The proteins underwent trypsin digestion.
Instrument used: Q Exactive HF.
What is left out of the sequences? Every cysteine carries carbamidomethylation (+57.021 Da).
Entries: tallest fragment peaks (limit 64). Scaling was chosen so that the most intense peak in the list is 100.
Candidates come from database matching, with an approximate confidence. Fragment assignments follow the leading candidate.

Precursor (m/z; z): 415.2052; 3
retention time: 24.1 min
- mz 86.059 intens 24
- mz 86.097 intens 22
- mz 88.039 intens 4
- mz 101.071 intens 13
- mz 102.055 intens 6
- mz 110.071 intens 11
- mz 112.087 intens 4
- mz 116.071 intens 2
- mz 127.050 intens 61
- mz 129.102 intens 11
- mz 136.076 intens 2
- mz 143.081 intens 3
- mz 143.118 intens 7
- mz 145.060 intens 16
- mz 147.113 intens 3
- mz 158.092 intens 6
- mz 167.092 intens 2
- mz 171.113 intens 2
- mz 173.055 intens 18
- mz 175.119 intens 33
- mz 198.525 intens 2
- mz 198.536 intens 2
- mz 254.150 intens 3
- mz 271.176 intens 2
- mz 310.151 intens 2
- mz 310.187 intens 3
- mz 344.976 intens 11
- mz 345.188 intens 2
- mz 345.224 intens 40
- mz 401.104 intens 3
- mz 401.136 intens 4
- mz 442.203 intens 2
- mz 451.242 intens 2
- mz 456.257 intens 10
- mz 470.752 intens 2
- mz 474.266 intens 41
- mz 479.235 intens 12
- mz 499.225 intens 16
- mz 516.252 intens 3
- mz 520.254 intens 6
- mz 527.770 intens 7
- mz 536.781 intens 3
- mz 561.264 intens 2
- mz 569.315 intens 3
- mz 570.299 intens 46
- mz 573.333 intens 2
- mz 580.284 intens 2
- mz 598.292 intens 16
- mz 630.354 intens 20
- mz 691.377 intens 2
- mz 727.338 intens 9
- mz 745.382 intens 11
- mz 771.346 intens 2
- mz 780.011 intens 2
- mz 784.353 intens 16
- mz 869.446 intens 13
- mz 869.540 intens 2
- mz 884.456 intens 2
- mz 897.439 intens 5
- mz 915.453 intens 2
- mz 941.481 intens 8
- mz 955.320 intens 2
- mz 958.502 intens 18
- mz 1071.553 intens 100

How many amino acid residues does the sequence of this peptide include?
The peptide has 12 residues.

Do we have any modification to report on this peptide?
Yes, record oxidation on P3.

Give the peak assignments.
175.119 y1 +R, 345.224 y3 +GI, 474.266 y4 +E, 573.333 y5 +V, 630.354 y6 +G, 745.382 y7 +D, 451.242 y8^2 +R, 958.502 y9 +G, 1071.553 y10 +P[Oxidation], 173.055 b2 +GD, 499.225 b5 +P[Oxidation]GR, 158.092 y1-17, 271.176 y2-17, 456.257 y4-18, 884.456 y8-17, 941.481 y9-17, 470.752 y9-18^2, 527.770 y10-17^2, 145.060 a2, 143.118 internal-GI-28, 171.113 internal-GI, 442.203 internal-DP[Oxidation]GR, 598.292 internal-P[Oxidation]GRDGV, 86.097 immonium L/I, 88.039 immonium D, 102.055 immonium E, 112.087 immonium R-17

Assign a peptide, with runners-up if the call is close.
GDP[Oxidation]GRDGVEGIR (0.90)

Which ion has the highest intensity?
For m/z 1071.553, the assignment is y10: the last 10 residues (PGRDGVEGIR), charge 1+.

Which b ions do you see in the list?
b2 and b5.